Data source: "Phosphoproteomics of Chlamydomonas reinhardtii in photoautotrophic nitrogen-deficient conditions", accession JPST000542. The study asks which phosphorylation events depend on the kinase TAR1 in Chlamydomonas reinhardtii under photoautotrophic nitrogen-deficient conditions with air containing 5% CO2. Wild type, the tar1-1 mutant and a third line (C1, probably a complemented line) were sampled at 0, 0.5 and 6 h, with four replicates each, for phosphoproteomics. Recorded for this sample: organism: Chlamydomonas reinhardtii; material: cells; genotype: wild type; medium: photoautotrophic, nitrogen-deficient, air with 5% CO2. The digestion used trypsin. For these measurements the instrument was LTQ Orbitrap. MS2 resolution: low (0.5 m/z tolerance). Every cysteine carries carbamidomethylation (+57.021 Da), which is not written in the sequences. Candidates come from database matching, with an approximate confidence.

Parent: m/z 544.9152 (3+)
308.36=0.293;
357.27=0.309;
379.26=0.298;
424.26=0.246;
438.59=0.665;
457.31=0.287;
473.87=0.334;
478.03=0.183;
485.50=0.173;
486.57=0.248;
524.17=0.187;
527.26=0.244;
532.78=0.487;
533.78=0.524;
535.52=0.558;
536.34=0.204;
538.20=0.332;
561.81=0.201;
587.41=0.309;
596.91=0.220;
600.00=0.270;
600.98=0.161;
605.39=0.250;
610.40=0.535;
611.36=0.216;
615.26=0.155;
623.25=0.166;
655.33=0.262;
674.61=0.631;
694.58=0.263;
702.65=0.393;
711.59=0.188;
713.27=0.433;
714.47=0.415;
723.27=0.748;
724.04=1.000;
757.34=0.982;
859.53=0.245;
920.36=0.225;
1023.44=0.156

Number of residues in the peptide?
13 amino acid residues.

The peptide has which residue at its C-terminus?
Lysine, written K.

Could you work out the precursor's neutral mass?
Subtract 1.00728 from the m/z and multiply the result by 3: 1631.724 Da.

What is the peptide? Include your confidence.
QDNQNLYM(ox)VSYNK
Probability: 0.99

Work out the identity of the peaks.
357.27 is b6++, 379.26 is y6++, 424.26 is y3+, 438.59 is b7++, 561.81 is b9++, 605.39 is b10++, 610.40 is y5+, 611.36 is y5+ 13C, 713.27 is b6+, 757.34 is y6+, 920.36 is y7+, 1023.44 is b8+

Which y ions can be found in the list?
y3, y5, y6 and y7.

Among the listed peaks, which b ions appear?
b6, b7, b8, b9 and b10.

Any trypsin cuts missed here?
There are none.